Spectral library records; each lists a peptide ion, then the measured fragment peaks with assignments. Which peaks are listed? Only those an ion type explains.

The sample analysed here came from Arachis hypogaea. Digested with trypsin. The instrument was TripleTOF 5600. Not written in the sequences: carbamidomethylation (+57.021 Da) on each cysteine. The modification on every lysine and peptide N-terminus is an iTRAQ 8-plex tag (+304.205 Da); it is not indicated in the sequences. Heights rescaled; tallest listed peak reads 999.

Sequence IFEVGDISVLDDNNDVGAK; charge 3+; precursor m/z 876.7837
230.078 99 internal DN
305.212 222 intact tag
390.307 89 a1
418.296 732 b1
451.316 315 y1
522.360 95 y2
537.367 78 a2
565.358 246 b2
579.370 999 y3
666.405 89 a3
678.437 150 y4
694.401 617 b3
793.475 495 b4
850.498 117 b5
907.517 99 y6
965.522 739 b6
966.513 163 b6 M+1
1078.607 169 b7
1147.633 246 b8-18
1165.658 88 b8
1246.724 98 b9-18
Confidence: very high

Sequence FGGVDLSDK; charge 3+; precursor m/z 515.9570
129.102 77 internal GV-28
157.098 41 internal GV
215.102 46 internal VD
229.117 39 internal DL
305.210 145 intact tag
329.147 53 internal GGVD
451.317 424 y1
452.278 386 b1
509.299 228 b2
566.326 999 b3
637.392 73 a4
653.373 419 y3
665.395 154 b4
780.415 808 b5
Confidence: very high

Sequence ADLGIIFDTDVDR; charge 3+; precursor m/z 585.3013
175.120 617 y1
305.214 233 intact tag
376.242 809 b1
389.220 245 y3
491.268 818 b2
604.359 339 b3
605.276 331 y5
661.386 999 b4
720.322 265 y6
746.473 255 a5
774.462 383 b5
867.388 351 y7
980.452 213 y8
Confidence: very high

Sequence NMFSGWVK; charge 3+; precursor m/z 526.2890
159.092 999 imm W
216.112 101 internal GW-28
244.105 112 internal GW
305.207 124 intact tag
419.250 715 b1
451.317 875 y1
550.289 510 b2
550.379 225 y2
697.356 101 b3
736.458 101 y3
784.389 126 b4
841.404 360 b5
880.510 107 y5
1027.484 101 b6
Confidence: very high